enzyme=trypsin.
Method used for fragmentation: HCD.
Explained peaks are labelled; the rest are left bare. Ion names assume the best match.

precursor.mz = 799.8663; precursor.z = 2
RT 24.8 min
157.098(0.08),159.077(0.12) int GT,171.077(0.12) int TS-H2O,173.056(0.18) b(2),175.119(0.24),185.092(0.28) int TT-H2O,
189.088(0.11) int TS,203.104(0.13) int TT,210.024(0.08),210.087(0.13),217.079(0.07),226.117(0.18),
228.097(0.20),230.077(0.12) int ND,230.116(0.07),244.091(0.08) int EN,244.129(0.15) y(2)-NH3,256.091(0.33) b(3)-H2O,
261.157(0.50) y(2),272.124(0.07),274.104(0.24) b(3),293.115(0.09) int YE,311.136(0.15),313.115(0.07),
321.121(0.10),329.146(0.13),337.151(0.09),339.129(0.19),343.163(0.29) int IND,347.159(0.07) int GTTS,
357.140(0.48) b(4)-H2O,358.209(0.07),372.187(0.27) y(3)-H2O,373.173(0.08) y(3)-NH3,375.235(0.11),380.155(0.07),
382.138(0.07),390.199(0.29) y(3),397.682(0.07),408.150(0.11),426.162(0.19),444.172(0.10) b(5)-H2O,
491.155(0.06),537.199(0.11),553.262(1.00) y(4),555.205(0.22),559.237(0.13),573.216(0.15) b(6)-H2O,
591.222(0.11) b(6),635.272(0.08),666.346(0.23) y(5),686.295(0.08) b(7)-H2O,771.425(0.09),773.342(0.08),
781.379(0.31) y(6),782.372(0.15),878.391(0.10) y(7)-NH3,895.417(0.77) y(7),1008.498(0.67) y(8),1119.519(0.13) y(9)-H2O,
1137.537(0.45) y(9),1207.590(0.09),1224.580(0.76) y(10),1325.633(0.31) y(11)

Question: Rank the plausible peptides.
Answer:
  N[Deamidated]GTTSEINDIYENK (prob. 0.99)